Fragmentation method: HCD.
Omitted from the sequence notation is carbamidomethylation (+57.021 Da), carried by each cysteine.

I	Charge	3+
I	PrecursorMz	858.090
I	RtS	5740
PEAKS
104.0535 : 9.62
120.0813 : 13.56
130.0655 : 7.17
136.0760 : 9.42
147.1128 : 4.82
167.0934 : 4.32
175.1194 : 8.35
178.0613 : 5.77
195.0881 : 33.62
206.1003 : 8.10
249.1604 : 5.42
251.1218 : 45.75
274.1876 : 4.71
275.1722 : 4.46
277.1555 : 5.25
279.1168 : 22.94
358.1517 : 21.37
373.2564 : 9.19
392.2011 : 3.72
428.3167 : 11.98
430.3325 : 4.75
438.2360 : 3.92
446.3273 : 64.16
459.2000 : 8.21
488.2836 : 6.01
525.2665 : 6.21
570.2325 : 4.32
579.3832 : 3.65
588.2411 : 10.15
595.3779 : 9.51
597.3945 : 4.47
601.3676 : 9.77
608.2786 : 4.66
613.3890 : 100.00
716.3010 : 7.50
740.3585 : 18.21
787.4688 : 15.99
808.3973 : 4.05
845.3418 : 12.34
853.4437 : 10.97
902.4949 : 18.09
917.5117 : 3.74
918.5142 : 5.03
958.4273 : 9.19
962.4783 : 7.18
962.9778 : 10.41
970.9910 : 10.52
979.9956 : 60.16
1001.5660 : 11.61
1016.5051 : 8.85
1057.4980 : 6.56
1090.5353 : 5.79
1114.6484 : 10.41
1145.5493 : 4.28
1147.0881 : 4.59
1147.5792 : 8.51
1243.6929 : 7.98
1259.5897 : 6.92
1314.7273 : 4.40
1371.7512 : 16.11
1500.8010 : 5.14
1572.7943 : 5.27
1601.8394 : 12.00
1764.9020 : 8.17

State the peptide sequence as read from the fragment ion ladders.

Precursor m/z 858.090, charge 3+, neutral mass 2571.248 Da.

y series, C-terminal end first, starting from the mass of water plus a proton (19.018):
y1 175.1194: +156.1016 = R
y2 274.1876: +99.0682 = V
y3 373.2564: +99.0688 = V
y4 488.2836: +115.0272 = D
y5 601.3676: +113.0840 = L/I
y7 787.4688: +186.1012 = a gap consistent with S + V
y8 902.4949: +115.0261 = D
y9 1001.5660: +99.0711 = V
y10 1114.6484: +113.0824 = L/I
y11 1243.6929: +129.0445 = E
y12 1314.7273: +71.0344 = A
y13 1371.7512: +57.0239 = G
y14 1500.8010: +129.0498 = E
y15 1601.8394: +101.0384 = T
y16 1764.9020: +163.0626 = Y
Step from the last y ion to MH+: 807.35 = a gap, left open

These singly charged ions give only part of the sequence: <807.35>YTEGAELVD<186.1012>LDVVR. Mass does not tell L from I, so L stands for either.

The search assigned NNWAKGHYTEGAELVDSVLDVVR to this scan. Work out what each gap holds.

The gap of 807.35 is NNWAKGH, calculated 807.378.
The gap of 186.1012 is SV, calculated 186.100.
Its calculated mass is 2571.272 Da, and the precursor gives 2571.248.

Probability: 90%
Peak assignments:
979.9956,y18++
358.1517,int GHY
902.4949,y8
1371.7512,y13
787.4688,y7
1601.8394,y15
1001.5660,y9
970.9910,y18-H2O++
1114.6484,y10
601.3676,y5
136.0760,immonium Y
373.2564,y3
175.1194,y1
459.2000,int GHYT
1764.9020,y16
1243.6929,y11
488.2836,y4
1500.8010,y14
274.1876,y2
1314.7273,y12